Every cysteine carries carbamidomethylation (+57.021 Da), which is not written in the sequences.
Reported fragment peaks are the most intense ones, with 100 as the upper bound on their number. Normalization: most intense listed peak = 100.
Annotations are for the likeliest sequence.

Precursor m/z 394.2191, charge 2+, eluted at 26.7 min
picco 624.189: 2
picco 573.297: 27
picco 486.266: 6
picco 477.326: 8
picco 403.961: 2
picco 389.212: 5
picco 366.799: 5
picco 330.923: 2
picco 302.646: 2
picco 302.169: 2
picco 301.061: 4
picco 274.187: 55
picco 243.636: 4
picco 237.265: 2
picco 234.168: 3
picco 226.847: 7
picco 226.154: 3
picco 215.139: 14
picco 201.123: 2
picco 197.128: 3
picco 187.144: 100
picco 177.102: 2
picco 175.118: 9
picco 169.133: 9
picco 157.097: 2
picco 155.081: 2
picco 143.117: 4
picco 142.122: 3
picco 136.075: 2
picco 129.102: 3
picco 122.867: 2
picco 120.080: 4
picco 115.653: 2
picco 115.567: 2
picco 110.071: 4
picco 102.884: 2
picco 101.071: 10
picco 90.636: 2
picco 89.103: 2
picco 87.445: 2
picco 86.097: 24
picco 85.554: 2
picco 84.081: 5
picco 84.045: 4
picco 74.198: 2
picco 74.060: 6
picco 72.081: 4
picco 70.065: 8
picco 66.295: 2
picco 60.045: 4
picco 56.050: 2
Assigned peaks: {"imm. S": 60.045, "imm. P": 70.065, "imm. V": 72.081, "a1+": 74.060, "imm. L/I": 86.097, "y1+": 175.118, "a2+": 187.144, "b2-H2O+": 197.128, "internal IS": 201.123, "b2+": 215.139, "y4++": 243.636, "y2+": 274.187, "b3+": 302.169, "y3+": 389.212, "y4+": 486.266, "y5+": 573.297}
First choice: TISPDVR [0.95]
Molecular formula: C33H58N10O12 | Calculated monoisotopic mass: 786.4236 Da | Protein match: Fibronectin (Fn1, P04937) | Organism: Rattus norvegicus | Neutral mass: 786.424 Da | Stretches of unproven order: T1-I2

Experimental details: The sample material stems from Rattus norvegicus. The digest was prepared with trypsin. Instrument | Q Exactive HF-X.